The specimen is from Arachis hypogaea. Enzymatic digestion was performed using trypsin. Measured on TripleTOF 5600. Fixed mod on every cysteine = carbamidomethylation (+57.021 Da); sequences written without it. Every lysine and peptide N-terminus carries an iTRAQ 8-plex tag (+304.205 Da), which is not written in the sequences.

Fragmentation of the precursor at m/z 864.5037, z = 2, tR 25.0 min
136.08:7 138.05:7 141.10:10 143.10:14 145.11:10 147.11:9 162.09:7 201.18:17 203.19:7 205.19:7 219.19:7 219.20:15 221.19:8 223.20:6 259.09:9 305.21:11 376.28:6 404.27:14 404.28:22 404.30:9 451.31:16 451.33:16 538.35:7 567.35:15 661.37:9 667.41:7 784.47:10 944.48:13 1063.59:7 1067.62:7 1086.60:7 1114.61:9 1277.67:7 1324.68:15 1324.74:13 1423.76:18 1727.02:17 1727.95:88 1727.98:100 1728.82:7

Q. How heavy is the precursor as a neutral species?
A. 1726.993 Da, obtained as 2 × (m/z − 1.00728).

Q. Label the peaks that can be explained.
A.
ion	m/z
precursor	1727.98
b1	404.28
y8	1324.68
b2	567.35
cleaved tag	305.21
y4	784.47
b7	1114.61
imm. Y	136.08
b8	1277.67
a1	376.28

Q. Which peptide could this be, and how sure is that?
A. VYVYDGLYK
Assignment confidence: firm